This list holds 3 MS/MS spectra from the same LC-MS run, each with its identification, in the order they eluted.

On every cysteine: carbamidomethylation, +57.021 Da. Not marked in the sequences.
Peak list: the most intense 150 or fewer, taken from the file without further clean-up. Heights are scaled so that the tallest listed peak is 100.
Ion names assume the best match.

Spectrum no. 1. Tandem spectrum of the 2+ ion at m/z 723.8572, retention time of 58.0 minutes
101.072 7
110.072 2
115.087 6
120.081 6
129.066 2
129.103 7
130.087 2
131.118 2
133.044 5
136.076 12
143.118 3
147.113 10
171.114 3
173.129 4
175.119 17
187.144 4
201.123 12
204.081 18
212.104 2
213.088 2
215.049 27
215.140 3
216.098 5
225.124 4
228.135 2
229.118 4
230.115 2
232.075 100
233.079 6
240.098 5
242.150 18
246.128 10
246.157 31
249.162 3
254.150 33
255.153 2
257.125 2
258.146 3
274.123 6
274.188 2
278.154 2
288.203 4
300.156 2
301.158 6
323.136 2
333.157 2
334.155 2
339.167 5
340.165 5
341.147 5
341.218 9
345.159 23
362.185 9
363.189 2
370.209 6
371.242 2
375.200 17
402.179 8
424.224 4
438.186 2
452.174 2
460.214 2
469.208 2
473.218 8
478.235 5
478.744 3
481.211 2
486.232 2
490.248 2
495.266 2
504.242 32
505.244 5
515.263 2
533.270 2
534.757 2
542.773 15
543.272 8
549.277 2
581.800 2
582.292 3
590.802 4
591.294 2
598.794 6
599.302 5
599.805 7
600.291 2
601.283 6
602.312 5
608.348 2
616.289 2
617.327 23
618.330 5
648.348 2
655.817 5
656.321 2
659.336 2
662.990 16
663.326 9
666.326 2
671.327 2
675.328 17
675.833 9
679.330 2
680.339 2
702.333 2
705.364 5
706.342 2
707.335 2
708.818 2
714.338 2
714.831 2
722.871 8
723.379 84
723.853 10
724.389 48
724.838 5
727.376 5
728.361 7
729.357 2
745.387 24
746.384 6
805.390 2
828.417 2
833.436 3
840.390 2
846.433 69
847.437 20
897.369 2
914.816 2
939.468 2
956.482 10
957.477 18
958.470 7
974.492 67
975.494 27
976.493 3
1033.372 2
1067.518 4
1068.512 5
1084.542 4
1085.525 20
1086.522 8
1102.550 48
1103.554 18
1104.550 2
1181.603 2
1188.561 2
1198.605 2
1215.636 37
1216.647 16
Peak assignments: 175.119: y1; 246.157: y2; 375.200: y3; 504.242: y4; 617.327: y5; 745.387: y6; 846.433: y7; 974.492: y8; 1102.550: y9; 1215.636: y10; 232.075: b2; 345.159: b3; 473.218: b4; 601.283: b5; 486.232: y4-H2O; 727.376: y6-H2O; 728.361: y6-NH3; 828.417: y7-H2O; 956.482: y8-H2O; 478.744: y8-H2O 2+; 1084.542: y9-H2O; 1085.525: y9-NH3; 542.773: y9-H2O 2+; 1198.605: y10-NH3; 599.805: y10-NH3 2+; 679.330: y11-H2O 2+; 204.081: a2; 723.853: prec 2+; 212.104: int(QT-H2O); 230.115: int(QT); 242.150: int(LQ); 246.128: int(CL-CO); 257.125: int(QQ); 274.123: int(CL); 370.209: int(LQQ); 402.179: int(CLQ); 101.072: immonium Q; 133.044: immonium C(cam); 233.079: b2 iso1; 505.244: y4 iso1; 543.272: y9-H2O 2+ iso1; 618.330: y5 iso1; 746.384: y6 iso1; 847.437: y7 iso1; 975.494: y8 iso1; 976.493: y8 iso2; 1086.522: y9-NH3 iso1; 1103.554: y9 iso1; 1104.550: y9 iso2; 1216.647: y10 iso1
Rank 1: ACLQQTQIEEAR
Confidence: 0.99
Mods: only the fixed ones
Formula: C58H99N19O22S
Species: Homo sapiens
Residues whose order the peaks leave open: A1-C2

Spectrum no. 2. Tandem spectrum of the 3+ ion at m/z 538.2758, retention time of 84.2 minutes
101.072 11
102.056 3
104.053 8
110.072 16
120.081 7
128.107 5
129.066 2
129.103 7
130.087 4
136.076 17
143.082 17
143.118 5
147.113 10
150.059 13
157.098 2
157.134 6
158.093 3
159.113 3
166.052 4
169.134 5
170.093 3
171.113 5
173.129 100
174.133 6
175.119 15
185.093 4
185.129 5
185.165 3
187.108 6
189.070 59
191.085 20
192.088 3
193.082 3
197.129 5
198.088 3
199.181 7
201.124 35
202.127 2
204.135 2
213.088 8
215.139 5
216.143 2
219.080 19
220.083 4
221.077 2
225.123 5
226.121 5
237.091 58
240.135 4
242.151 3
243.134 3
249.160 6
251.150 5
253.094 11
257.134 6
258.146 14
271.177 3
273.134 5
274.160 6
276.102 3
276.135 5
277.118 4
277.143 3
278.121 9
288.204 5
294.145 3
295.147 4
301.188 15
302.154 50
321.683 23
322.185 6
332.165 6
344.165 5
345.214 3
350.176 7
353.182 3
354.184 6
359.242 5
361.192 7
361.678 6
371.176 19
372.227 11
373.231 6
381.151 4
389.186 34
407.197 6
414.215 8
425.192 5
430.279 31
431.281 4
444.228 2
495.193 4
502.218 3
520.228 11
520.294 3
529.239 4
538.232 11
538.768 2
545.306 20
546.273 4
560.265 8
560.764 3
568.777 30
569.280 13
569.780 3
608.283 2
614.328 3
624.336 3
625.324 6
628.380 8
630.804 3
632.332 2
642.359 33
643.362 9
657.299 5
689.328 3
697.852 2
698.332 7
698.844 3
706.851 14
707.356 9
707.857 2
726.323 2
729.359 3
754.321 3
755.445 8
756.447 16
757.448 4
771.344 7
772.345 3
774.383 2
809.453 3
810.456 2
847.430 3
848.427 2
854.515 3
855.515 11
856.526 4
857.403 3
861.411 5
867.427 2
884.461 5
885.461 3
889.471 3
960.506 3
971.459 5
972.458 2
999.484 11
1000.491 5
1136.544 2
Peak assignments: 175.119: y1; 288.204: y2; 359.242: y3; 430.279: y4; 545.306: y5; 642.359: y6; 321.683: y6 2+; 884.461: y8; 999.484: y9; 1136.544: y10; 568.777: y10 2+; 625.324: y11 2+; 706.851: y12 2+; 201.124: b2; 614.328: b5; 729.359: b6; 971.459: b8; 158.093: y1-NH3; 271.177: y2-NH3; 867.427: y8-NH3; 560.265: y10-NH3 2+; 697.852: y12-H2O 2+; 698.332: y12-NH3 2+; 173.129: a2; 381.151: int(HDQ); 414.215: int(YLH); 495.193: int(HDQN); 529.239: int(YLHD); 101.072: immonium Q; 110.072: immonium H; 136.076: immonium Y; 174.133: a2 iso1; 202.127: b2 iso1; 322.185: y6 2+ iso1; 431.281: y4 iso1; 560.764: y10-NH3 2+ iso1; 569.280: y10 2+ iso1; 569.780: y10 2+ iso2; 643.362: y6 iso1; 707.356: y12 2+ iso1; 707.857: y12 2+ iso2; 885.461: y8 iso1; 972.458: b8 iso1; 1000.491: y9 iso1
Rank 1: SIYLHDQNPDAALR
Confidence: 0.99
Mods: none
Formula: C70H109N21O23
Species: Homo sapiens
Residues whose order the peaks leave open: S1-I2, Q7-N8

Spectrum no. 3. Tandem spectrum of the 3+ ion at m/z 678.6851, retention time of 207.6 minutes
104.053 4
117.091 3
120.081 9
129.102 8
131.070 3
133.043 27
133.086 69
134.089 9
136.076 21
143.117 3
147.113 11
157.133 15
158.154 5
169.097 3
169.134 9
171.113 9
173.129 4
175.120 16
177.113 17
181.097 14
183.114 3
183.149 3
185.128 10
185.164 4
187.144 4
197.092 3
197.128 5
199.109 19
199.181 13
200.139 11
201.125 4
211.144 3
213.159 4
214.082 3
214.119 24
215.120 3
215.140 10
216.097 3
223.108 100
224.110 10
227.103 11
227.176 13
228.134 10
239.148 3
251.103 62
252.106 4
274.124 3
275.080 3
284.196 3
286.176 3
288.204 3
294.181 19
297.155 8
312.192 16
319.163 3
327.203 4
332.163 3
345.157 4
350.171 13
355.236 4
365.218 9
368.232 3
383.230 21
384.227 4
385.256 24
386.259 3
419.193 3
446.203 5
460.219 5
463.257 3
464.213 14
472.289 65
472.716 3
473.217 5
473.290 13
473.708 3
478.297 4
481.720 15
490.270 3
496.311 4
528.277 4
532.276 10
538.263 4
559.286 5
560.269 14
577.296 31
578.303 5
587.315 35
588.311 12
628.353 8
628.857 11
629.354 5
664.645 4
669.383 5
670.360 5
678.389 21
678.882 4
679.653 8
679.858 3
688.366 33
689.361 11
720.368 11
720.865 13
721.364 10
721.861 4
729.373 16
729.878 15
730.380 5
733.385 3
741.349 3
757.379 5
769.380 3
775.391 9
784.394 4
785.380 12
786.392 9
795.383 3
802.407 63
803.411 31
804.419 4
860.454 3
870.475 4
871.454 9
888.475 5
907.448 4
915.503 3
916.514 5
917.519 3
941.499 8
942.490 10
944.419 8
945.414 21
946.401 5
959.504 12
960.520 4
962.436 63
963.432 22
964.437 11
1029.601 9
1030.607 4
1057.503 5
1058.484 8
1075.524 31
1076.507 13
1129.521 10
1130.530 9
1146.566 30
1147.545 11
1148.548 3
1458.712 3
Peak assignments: 175.120: y1; 288.204: y2; 385.256: y3; 472.289: y4; 587.315: y5; 688.366: y6; 802.407: y7; 962.436: y8; 481.720: y8 2+; 1075.524: y9; 538.263: y9 2+; 1146.566: y10; 729.373: y13 2+; 251.103: b2; 350.171: b3; 464.213: b4; 577.296: b5; 775.391: b7; 888.475: b8; 368.232: y3-NH3; 228.134: y4-NH3 2+; 670.360: y6-H2O; 784.394: y7-H2O; 785.380: y7-NH3; 944.419: y8-H2O; 945.414: y8-NH3; 472.716: y8-H2O 2+; 1057.503: y9-H2O; 1058.484: y9-NH3; 1129.521: y10-NH3; 720.368: y13-H2O 2+; 720.865: y13-NH3 2+; 332.163: b3-H2O; 446.203: b4-H2O; 559.286: b5-H2O; 560.269: b5-NH3; 757.379: b7-H2O; 870.475: b8-H2O; 871.454: b8-NH3; 941.499: b9-H2O; 942.490: b9-NH3; 223.108: a2; 157.133: int(IA-CO); 171.113: int(PT-CO); 181.097: int(PT-H2O); 183.149: int(LP-CO); 185.128: int(IA); 187.144: int(TI-CO); 197.128: int(TI-H2O); 199.109: int(PT); 211.144: int(LP); 214.119: int(VN); 215.140: int(TI); 216.097: int(NT); 274.124: int(LC); 275.080: int(CN); 286.176: int(TIA); 294.181: int(LPT-H2O); 312.192: int(LPT); 327.203: int(VNL); 345.157: int(ALC); 383.230: int(PTIA); 490.270: int(YVNL); 496.311: int(PTIAL); 133.043: immonium C(cam); 136.076: immonium Y; 215.120: int(VN) iso1; 224.110: a2 iso1; 252.106: b2 iso1; 386.259: y3 iso1; 473.290: y4 iso1; 578.303: b5 iso1; 721.364: y13-NH3 2+ iso1; 721.861: y13-NH3 2+ iso2; 729.878: y13 2+ iso1; 730.380: y13 2+ iso2; 803.411: y7 iso1; 804.419: y7 iso2; 963.432: y8 iso1; 964.437: y8 iso2; 1130.530: y10-NH3 iso1
Rank 1: SYVNLPTIALCNTDSPLR
Confidence: 0.99
Mods: only the fixed ones
Formula: C88H144N24O29S
Residues whose order the peaks leave open: S1-Y2, P6-T7

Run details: Sampled organism(s): Homo sapiens. The sample: material: colorectal tissue, microdissected cells (FFPE); clinical group: adenoma. Which fragmentation method? HCD.